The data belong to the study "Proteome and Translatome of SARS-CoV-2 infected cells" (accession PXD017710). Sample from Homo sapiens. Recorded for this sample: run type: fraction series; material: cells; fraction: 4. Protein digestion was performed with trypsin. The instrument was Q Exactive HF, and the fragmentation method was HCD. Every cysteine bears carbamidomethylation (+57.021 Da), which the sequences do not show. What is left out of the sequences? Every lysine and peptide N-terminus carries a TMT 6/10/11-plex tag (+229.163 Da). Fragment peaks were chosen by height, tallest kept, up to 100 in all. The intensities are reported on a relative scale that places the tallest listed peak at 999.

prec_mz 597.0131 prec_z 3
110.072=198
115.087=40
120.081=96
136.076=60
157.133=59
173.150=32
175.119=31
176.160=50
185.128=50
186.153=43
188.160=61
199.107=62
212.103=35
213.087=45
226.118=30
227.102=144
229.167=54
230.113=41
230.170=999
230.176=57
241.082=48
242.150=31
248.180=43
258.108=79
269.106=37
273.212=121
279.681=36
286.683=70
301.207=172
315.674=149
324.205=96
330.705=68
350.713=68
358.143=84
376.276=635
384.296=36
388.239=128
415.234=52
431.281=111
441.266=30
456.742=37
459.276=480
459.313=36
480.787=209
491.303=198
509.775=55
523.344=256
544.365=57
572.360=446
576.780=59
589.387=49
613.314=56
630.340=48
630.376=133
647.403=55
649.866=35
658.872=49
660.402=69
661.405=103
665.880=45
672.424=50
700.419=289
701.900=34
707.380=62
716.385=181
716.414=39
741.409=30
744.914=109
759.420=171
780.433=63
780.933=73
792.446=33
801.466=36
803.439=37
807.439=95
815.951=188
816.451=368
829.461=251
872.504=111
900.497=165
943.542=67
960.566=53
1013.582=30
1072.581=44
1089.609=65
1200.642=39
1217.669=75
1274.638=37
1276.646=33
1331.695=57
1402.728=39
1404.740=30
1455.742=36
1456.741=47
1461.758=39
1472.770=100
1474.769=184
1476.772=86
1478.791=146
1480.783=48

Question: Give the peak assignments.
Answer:
157.133 → int AL-CO
185.128 → int AL
230.113 → int QE-CO
230.170 → cleaved tag
242.150 → int LQ
258.108 → int QE
273.212 → a1+
301.207 → b1+
324.205 → y3++
376.276 → y1+
388.239 → b2+
431.281 → a3+
441.266 → b3-H2O+
459.276 → b3+
480.787 → y6++
491.303 → y2+
544.365 → a4+
572.360 → b4+
630.376 → y3-NH3+
647.403 → y3+
649.866 → b10++
665.880 → y9++
672.424 → a5+
700.419 → b5+
707.380 → b11++
744.914 → y11++
759.420 → y4-NH3+
801.466 → a6+
829.461 → b6+
872.504 → y5-NH3+
900.497 → b7+
943.542 → y6-NH3+
960.566 → y6+
1013.582 → b8+
1072.581 → y7-NH3+
1089.609 → y7+
1200.642 → y8-NH3+
1217.669 → y8+

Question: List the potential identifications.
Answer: ASALQEALERDK 0.99

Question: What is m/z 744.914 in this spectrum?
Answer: Ion: y11++. m/z: 744.914. Corresponds to the last 11 residues (SALQEALERDK), charge 2+.

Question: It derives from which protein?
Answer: Aromatic-L-amino-acid decarboxylase (DDC, P20711), residues 219 to 230.